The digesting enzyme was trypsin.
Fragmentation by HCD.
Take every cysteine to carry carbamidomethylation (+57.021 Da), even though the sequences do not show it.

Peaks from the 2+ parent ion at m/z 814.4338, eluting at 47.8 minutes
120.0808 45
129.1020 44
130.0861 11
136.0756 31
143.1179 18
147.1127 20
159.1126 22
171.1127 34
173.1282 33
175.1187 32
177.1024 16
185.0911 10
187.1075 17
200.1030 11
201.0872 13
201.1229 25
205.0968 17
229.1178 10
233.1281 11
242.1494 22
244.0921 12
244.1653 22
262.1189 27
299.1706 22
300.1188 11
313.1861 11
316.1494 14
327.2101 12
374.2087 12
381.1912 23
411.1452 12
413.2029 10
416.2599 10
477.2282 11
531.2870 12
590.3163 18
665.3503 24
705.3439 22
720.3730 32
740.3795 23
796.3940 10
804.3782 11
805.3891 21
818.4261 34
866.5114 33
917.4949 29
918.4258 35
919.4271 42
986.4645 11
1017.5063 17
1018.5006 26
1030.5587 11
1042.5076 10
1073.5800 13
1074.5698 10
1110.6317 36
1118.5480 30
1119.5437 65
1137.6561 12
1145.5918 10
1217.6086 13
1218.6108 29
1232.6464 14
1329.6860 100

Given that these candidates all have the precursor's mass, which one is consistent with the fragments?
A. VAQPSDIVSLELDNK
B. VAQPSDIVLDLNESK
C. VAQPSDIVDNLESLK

B fits best. Matched b and y ions: 10 for A, 13 for B and 10 for C.

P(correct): 99%
What each peak is:
ion	m/z
y12	1329.6860
y1-H2O	129.1020
y7	818.4261
b2	171.1127
y13-H2O^2	720.3730
y8	917.4949
y12^2	665.3503
y6	705.3439
b3	299.1706
y1	147.1127
a2	143.1179
y5	590.3163
y11	1232.6464
int(SDI)	316.1494
int(PSD)	300.1188
y9	1030.5587
y4	477.2282
y1-NH3	130.0861
int(PSDI)	413.2029
y10	1145.5918
Probable co-eluting peptide: GFGFVTVNSADDIQR (2+), giving y1 175.1187, b2 205.0968, b3 262.1189, y3 416.2599, y4 531.2870, y8 918.4258, y10 1118.5480, y11 1217.6086